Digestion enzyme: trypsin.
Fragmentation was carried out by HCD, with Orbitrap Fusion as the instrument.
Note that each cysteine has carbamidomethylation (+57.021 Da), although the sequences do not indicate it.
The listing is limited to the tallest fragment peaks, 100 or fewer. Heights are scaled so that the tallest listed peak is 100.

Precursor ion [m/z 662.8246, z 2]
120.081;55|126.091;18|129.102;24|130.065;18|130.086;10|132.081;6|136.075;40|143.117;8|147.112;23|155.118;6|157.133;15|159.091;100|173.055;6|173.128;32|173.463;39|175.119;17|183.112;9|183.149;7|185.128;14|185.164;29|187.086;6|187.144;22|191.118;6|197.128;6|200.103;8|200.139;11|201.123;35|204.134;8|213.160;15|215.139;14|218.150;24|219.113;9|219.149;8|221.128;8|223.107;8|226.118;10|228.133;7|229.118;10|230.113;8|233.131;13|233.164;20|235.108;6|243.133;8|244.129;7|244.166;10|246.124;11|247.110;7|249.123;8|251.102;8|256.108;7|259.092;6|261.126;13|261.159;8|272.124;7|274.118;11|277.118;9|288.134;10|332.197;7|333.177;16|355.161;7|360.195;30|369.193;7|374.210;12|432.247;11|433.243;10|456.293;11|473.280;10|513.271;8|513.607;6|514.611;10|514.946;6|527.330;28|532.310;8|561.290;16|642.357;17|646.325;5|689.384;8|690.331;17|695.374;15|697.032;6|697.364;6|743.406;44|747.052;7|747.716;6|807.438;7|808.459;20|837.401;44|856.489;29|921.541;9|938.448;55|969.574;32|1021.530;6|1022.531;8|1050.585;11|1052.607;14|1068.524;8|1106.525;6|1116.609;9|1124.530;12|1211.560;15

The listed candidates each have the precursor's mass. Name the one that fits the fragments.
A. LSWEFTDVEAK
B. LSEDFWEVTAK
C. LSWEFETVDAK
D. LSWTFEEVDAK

Pick D, LSWTFEEVDAK. Matched b and y ions per candidate: 7 for A, 5 for B, 8 for C and 11 for D.

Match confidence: firm, 99%
Fragment ions: imm(W) 159.091; imm(F) 120.081; y8 938.448; y7 837.401; b2 201.123; a2 173.128; y1-18 129.102; y2 218.150; y1 147.112; y6 690.331; y3 333.177; y5 561.290; y10 1211.560; y9 1124.530; y2-18 200.139; y4 432.247; y1-17 130.086; b2-18 183.112; b3-18 369.193; y9-18 1106.525